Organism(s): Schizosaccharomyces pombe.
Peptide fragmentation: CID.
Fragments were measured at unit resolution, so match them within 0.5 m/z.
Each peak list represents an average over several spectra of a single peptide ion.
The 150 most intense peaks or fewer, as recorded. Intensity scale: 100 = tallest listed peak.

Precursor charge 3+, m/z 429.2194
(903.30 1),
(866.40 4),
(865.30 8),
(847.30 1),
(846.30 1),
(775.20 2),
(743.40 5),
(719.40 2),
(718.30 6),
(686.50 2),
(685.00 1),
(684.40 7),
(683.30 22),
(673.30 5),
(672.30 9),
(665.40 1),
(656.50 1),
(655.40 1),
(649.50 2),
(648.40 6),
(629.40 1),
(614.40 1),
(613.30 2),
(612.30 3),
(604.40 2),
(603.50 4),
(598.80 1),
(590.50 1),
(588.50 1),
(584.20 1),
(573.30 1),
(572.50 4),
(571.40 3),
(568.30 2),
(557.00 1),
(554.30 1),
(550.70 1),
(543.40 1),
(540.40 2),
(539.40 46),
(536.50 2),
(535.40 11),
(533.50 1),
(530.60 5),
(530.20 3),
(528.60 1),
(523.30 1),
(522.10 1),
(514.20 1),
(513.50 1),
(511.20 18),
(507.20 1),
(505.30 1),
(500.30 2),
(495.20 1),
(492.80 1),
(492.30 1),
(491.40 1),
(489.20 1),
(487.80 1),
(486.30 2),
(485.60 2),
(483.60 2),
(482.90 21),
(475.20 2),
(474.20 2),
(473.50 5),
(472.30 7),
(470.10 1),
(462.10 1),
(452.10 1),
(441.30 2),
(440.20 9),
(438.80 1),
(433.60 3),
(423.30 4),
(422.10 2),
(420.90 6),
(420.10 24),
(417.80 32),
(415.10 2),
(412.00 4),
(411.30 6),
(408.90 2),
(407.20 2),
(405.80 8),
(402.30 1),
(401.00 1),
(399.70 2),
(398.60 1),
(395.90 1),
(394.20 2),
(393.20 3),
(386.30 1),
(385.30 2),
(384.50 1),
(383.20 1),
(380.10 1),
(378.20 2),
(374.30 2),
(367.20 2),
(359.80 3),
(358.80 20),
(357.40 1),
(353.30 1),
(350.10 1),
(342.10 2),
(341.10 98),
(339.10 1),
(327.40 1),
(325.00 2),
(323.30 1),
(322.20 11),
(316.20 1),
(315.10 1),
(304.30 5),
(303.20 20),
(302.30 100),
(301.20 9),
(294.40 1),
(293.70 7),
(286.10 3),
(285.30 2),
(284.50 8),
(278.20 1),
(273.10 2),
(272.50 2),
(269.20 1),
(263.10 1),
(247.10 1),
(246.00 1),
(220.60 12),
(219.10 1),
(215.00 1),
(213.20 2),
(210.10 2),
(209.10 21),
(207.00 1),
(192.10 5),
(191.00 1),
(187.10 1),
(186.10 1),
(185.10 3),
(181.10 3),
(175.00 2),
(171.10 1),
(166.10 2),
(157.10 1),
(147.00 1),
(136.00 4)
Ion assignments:
imm Y	136.00
a2	181.10
b2	209.10
y3++	220.60
y2-NH3	286.10
y4++	302.30
y2	303.20
b3	322.20
y3	440.20
y3 M+1	441.30
y7++	482.90
y8++	539.40
b5	568.30
b6	683.30
b6 M+1	684.40
y5	718.30
y5 M+1	719.40
y6	865.30
y6 M+1	866.40
Candidates, best first:
- AHLVFDYHQR [99%]
Modifications: none
Chemical formula: C59H84N18O15
Monoisotopic mass: 1284.6364 Da
Cleavages seen: 7 of 9
Protein's organism: Schizosaccharomyces pombe
Order not shown by the fragments: A1-H2, Q9-R10